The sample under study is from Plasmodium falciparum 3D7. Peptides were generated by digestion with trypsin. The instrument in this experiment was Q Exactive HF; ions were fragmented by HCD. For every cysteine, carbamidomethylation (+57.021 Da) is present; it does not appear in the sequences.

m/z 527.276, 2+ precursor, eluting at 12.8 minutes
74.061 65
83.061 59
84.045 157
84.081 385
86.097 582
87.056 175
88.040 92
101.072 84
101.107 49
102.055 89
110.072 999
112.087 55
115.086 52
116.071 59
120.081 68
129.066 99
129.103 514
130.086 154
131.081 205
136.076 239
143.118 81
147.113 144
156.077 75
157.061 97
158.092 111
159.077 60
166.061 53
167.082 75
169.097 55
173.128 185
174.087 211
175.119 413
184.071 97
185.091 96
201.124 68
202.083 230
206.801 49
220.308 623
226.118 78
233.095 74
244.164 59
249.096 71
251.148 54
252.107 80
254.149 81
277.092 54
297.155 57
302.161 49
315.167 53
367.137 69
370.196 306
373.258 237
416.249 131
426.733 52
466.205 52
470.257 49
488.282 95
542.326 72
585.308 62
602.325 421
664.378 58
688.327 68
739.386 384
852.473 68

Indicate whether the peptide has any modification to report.
Nope.

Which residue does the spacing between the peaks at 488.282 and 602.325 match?
The observed gap, 114.043, agrees with the residue mass of asparagine (N), 114.043.

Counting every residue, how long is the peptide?
9 residues in total.

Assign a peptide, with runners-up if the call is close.
NSIHNDVVR - 99%

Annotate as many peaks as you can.
86.097 -> imm L/I | 87.056 -> a1 | 88.040 -> imm D | 110.072 -> imm H | 112.087 -> imm R-17 | 158.092 -> y1-17 | 173.128 -> internal-SI-28 | 174.087 -> a2 | 175.119 -> y1 | 184.071 -> b2-18 | 201.124 -> internal-SI | 202.083 -> b2 | 251.148 -> internal-IH | 252.107 -> internal-HN | 297.155 -> b3-18 | 315.167 -> b3 | 367.137 -> internal-HND | 370.196 -> y6^2+ | 373.258 -> y3 | 426.733 -> y7^2+ | 466.205 -> internal-HNDV | 470.257 -> y8^2+ | 488.282 -> y4 | 585.308 -> y5-17 | 602.325 -> y5 | 739.386 -> y6 | 852.473 -> y7

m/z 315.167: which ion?
That peak, m/z 315.167, is b3: the first 3 residues (NSI), charge 1+.